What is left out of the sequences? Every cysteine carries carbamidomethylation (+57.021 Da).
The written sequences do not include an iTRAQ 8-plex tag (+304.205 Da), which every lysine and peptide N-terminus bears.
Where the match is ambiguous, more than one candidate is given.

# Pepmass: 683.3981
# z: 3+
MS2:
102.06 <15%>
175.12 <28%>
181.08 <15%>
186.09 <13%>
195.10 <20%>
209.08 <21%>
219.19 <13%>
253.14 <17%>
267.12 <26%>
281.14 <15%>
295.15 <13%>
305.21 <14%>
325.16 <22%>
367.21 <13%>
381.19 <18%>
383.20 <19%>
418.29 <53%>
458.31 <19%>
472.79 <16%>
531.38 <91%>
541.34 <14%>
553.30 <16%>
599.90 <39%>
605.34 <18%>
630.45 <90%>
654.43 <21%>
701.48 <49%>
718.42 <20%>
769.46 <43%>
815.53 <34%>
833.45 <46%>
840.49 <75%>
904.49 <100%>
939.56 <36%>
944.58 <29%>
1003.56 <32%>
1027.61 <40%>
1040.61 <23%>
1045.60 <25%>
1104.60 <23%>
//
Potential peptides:
#1 LIVANETVADLM(ox)ALVR, 99%
Modified residues: oxidation on M12; Precursor error: +3.4 ppm; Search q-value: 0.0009; Organism: Phaeodactylum tricornutum; Neutral mass: 2047.172 Da; Order taken from the database: A13-V15
Fragment assignments: 102.06: imm(E), 175.12: y1, 186.09: internal AN, 305.21: cleaved tag, 418.29: b1, 458.31: y4, 531.38: b2, 605.34: y5, 630.45: b3, 654.43: y6-CH4SO, 701.48: b4, 718.42: y6, 769.46: y7-CH4SO, 815.53: b5, 833.45: y7, 840.49: y8-CH4SO, 904.49: y8, 939.56: y9-CH4SO, 944.58: b6, 1003.56: y9, 1027.61: b7-H2O, 1040.61: y10-CH4SO, 1045.60: b7, 1104.60: y10

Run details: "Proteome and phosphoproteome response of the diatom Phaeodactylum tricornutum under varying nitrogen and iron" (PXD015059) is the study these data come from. The sample comes from Phaeodactylum tricornutum. The sample: material: cells. Peptides were generated by digestion with trypsin. Mass spectrometer used: LTQ Orbitrap Velos.